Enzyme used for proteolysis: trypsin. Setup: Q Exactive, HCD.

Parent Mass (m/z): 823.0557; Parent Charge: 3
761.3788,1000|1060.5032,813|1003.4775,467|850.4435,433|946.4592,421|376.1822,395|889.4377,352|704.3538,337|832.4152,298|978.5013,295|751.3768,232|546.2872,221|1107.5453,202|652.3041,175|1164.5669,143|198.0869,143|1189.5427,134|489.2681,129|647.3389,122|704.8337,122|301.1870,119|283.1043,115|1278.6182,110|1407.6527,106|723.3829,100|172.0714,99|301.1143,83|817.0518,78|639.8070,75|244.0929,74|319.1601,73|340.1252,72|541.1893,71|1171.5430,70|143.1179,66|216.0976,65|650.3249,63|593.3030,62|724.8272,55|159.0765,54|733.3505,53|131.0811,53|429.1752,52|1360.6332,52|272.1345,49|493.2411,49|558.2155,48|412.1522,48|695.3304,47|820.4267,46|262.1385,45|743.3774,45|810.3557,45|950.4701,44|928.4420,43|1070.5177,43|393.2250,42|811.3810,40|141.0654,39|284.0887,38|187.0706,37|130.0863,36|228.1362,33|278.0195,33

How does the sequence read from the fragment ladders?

Neutral precursor mass: 2466.145 Da, from m/z 823.0557 at charge 3+.

y ions read from the C-terminal end; the starting point is water plus a proton (19.018):
y2 262.1385: +243.1207 = a gap that could be D + K, or G + W, or R + S
y3 319.1601: +57.0216 = G
y4 376.1822: +57.0221 = G
y5 489.2681: +113.0859 = L/I
y6 546.2872: +57.0191 = G
y7 647.3389: +101.0517 = T
y8 704.3538: +57.0149 = G
y9 761.3788: +57.0250 = G
y10 832.4152: +71.0364 = A
y11 889.4377: +57.0225 = G
y12 946.4592: +57.0215 = G
y13 1003.4775: +57.0183 = G
y14 1060.5032: +57.0257 = G
y15 1189.5427: +129.0395 = E
The last y ion falls 1277.61 short of MH+, which corresponds to a gap, left open

b-ion series, N-terminus onward, starting at 1.007 (a proton):
b2 159.0765: +158.0692 = a gap that could be A + S, or G + T
b3 216.0976: +57.0211 = G
b? 652.3041: +436.2065 = a gap, left open
b? 751.3768: +99.0727 = V
b? 850.4435: +99.0667 = V
b? 978.5013: +128.0578 = Q
b? 1107.5453: +129.0440 = E
b? 1164.5669: +57.0216 = G
b? 1278.6182: +114.0513 = N
b? 1407.6527: +129.0345 = E

Combined: [gap 158.0692]G[gap 436.2065]VVQEGNEGGGGAGGTGLGG[gap 243.1207]. These steps give only the mass of each gap. L stands for leucine or isoleucine, which have the same mass.

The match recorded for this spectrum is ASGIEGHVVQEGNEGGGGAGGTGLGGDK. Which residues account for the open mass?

158.0692 Da is AS, whose residues add up to 158.069.
436.2065 Da is IEGH, whose residues add up to 436.207.
243.1207 Da is DK, whose residues add up to 243.122.
Total: 2466.137 Da calculated, 2466.145 Da from the precursor.

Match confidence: confident
Fragment annotation: [(761.3788, "y9"), (1060.5032, "y14"), (1003.4775, "y13"), (850.4435, "b9"), (946.4592, "y12"), (376.1822, "y4"), (889.4377, "y11"), (704.3538, "y8"), (832.4152, "y10"), (978.5013, "b10"), (751.3768, "b8"), (546.2872, "y6"), (1107.5453, "b11"), (652.3041, "b7"), (1164.5669, "b12"), (198.0869, "b3-H2O"), (1189.5427, "y15"), (489.2681, "y5"), (647.3389, "y7"), (283.1043, "int. EGN-H2O"), (1278.6182, "b13"), (1407.6527, "b14"), (723.3829, "a8"), (172.0714, "int. GN"), (301.1143, "int. EGN"), (817.0518, "p-H2O+++"), (639.8070, "b13++"), (244.0929, "int. NE"), (319.1601, "y3"), (1171.5430, "y15-H2O"), (216.0976, "b3"), (159.0765, "b2"), (131.0811, "a2"), (429.1752, "int. QEGN"), (493.2411, "y13-H2O++"), (695.3304, "b14-H2O++"), (262.1385, "y2"), (743.3774, "y9-H2O"), (928.4420, "y12-H2O"), (393.2250, "int. GHVV"), (141.0654, "b2-H2O"), (187.0706, "int. EG"), (130.0863, "y1-NH3"), (228.1362, "int. VQ")]